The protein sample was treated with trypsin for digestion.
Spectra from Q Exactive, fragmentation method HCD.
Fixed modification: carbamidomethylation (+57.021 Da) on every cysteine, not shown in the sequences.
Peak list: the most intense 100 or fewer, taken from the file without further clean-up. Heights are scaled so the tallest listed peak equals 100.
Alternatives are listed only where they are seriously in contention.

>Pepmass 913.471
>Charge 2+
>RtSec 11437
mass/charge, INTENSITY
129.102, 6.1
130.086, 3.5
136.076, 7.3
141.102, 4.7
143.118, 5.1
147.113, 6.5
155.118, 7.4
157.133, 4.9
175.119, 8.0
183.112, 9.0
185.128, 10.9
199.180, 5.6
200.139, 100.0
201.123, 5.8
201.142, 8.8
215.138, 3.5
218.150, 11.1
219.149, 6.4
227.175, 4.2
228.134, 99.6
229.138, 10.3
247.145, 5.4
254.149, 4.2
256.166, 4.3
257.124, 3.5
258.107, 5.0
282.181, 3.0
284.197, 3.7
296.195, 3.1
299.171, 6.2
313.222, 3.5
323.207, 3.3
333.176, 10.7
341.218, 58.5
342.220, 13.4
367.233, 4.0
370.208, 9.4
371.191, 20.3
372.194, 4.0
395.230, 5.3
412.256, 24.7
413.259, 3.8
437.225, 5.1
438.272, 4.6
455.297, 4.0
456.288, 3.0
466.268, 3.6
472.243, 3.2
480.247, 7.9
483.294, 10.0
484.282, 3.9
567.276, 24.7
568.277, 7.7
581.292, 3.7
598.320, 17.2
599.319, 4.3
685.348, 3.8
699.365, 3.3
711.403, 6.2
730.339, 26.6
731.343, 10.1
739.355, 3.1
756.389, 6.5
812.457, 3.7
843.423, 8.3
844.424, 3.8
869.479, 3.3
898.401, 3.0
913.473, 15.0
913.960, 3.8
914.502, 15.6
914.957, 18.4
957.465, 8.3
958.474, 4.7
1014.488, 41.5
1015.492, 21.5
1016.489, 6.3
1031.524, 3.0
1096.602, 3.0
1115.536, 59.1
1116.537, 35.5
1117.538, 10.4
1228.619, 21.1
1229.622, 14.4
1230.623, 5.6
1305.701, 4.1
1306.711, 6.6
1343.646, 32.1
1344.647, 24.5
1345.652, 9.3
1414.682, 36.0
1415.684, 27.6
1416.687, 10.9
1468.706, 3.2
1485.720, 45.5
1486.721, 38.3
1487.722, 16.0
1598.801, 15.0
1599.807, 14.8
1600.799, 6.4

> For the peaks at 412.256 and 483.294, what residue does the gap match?
The gap amounts to 71.038; the matching residue is alanine (A) at residue mass 71.037.

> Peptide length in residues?
Residue count: 17.

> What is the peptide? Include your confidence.
NIIAADITGNIYSFDAK
Confidence in the match: 0.99
Lower-ranked matches: none found

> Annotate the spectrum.
129.10,y1-H2O
130.09,y1-NH3
136.08,immonium Y
147.11,y1
157.13,int IA-CO
185.13,int IA
199.18,int II-CO
200.14,a2
201.12,y2-NH3
201.14,a2 isotope
215.14,int IT
218.15,y2
227.18,int II
228.13,b2
229.14,b2 isotope
256.17,int IAA
258.11,int AAD
313.22,a3
323.21,b3-H2O
333.18,y3
341.22,b3
342.22,b3 isotope
371.19,int IAAD
372.19,int IAAD isotope
395.23,b4-NH3
412.26,b4
413.26,b4 isotope
455.30,a5
466.27,b5-NH3
480.25,y4
483.29,b5
567.28,y5
568.28,y5 isotope
581.29,b6-NH3
598.32,b6
599.32,b6 isotope
711.40,b7
730.34,y6
731.34,y6 isotope
812.46,b8
843.42,y7
844.42,y7 isotope
869.48,b9
913.47,precursor^2
957.47,y8
958.47,y8 isotope
1014.49,y9
1015.49,y9 isotope
1016.49,y9 2nd isotope
1096.60,b11
1115.54,y10
1116.54,y10 isotope
1117.54,y10 2nd isotope
1228.62,y11
1229.62,y11 isotope
1230.62,y11 2nd isotope
1343.65,y12
1344.65,y12 isotope
1345.65,y12 2nd isotope
1414.68,y13
1415.68,y13 isotope
1416.69,y13 2nd isotope
1468.71,y14-NH3
1485.72,y14
1486.72,y14 isotope
1487.72,y14 2nd isotope
1598.80,y15
1599.81,y15 isotope
1600.80,y15 2nd isotope

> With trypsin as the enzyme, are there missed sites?
Missed sites: 0.